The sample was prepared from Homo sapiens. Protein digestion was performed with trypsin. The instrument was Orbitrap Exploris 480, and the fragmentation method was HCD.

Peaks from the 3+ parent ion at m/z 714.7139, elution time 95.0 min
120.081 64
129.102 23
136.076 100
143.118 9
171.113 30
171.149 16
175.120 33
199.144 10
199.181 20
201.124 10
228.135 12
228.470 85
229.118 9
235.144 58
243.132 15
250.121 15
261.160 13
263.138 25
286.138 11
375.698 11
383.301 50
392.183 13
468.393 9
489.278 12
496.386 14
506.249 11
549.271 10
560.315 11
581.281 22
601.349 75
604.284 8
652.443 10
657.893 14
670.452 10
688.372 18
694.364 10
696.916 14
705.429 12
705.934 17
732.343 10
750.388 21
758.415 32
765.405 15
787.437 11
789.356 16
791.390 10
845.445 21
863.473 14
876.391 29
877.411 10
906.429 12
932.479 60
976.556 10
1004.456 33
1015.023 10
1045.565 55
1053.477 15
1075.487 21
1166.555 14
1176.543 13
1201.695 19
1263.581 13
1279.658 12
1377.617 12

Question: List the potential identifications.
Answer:
- LGANSGLHIIIFDEIDAICK (0.99)

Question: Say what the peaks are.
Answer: 120.081 F immonium, 129.102 y1-H2O, 143.118 a2, 171.113 b2, 250.121 y2, 375.698 b8²⁺, 549.271 y5, 750.388 b8, 765.405 y13²⁺, 791.390 y7, 863.473 b9, 906.429 y8, 976.556 b10, 1015.023 y19²⁺, 1279.658 y11
Looks chimeric with: YVELFLNSTAGASGGAYEHR [z=3] - 175.120 y1, 263.138 b2, 392.183 b3, 604.284 y4, 732.343 y6, 876.391 y8, 1004.456 y10, 1075.487 y11, 1176.543 y12, 1377.617 y14